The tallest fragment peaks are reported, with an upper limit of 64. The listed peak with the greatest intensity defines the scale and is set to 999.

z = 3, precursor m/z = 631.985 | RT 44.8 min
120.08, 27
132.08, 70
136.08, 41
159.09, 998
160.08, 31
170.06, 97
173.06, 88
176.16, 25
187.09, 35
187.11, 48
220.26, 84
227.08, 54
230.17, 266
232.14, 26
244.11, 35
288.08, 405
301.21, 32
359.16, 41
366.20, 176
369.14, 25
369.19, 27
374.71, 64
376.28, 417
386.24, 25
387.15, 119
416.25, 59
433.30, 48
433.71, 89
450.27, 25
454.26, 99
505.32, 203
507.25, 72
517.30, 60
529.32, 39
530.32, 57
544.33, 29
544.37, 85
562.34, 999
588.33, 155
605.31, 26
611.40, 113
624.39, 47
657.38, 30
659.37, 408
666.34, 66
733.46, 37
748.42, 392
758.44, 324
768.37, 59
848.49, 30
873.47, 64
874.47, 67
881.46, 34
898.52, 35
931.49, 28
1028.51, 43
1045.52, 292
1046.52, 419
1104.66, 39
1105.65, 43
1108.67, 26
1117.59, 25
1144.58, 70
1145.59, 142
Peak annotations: 120.08 is immonium F | 136.08 is immonium Y | 230.17 is cleaved tag | 232.14 is y2 | 369.19 is b5++ | 433.71 is b6++ | 454.26 is b2 | 507.25 is b7++ | 605.31 is y5 | 768.37 is y6 | 881.46 is y7
Leading candidate: [+229.1629]-SHPGEEFIYMLEGR
How sure: 75%
Runners-up: nothing close

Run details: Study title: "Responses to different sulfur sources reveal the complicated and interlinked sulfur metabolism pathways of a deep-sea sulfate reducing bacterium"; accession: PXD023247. The sample under study is from Oceanidesulfovibrio marinus. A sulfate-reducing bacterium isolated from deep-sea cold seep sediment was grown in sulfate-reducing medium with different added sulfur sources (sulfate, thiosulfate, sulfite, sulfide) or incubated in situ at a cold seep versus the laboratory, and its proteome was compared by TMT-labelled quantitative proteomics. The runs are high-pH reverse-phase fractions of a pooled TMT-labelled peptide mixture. The sample: run type: fraction series; strain: CS1; material: cells. The peptides come from proteins digested with trypsin. The measurements used Q Exactive Plus as the mass spectrometer and HCD for fragmentation.